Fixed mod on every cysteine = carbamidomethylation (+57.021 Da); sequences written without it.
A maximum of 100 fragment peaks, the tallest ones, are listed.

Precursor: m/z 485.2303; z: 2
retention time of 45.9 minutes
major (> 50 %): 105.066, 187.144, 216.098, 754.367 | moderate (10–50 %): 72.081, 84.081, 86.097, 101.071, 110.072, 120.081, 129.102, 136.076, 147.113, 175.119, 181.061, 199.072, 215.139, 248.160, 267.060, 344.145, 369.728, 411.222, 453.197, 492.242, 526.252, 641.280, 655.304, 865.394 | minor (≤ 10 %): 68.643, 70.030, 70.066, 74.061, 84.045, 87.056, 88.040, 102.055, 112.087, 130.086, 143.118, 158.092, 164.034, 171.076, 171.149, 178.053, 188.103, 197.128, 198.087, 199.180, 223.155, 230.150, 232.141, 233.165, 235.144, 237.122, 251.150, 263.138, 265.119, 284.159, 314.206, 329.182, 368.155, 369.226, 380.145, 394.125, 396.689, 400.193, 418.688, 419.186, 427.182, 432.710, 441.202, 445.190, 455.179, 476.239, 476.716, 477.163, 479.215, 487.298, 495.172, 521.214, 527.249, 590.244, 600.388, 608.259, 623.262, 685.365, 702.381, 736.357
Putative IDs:
1. SQIDDYTK [secure]
Mass error: +1.0 ppm
Bonds covered: 6 of 7
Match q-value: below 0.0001
From protein: Aspartate--tRNA(Asp/Asn) ligase (aspS, Q51422)
Location: 335-342
Organism: Pseudomonas aeruginosa
Precursor neutral mass: 968.446 Da
Order not shown by the fragments: S1-Q2
Peak identities: 74.061 (imm. T), 84.045 (imm. Q-NH3), 84.081 (imm. K-NH3), 86.097 (imm. L/I), 88.040 (imm. D), 101.071 (imm. Q), 129.102 (y1-H2O), 130.086 (y1-NH3), 136.076 (imm. Y), 147.113 (y1), 188.103 (a2), 198.087 (b2-H2O), 199.072 (b2-NH3), 216.098 (b2), 230.150 (y2-H2O), 237.122 (int. YT-CO), 248.160 (y2), 265.119 (int. YT), 329.182 (b3), 344.145 (int. IDD), 380.145 (int. DYT), 394.125 (int. DDY), 411.222 (y3), 427.182 (b4-NH3), 432.710 (y7-H2O++), 476.716 (precursor-NH3++), 495.172 (int. DDYT), 526.252 (y4), 623.262 (y5-H2O), 641.280 (y5), 736.357 (y6-H2O), 754.367 (y6), 865.394 (y7-NH3)

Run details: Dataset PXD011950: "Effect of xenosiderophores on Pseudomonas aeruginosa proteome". Species sampled: Pseudomonas aeruginosa PAO1. Proteins were proteolysed with trypsin. Instrument used: Q Exactive.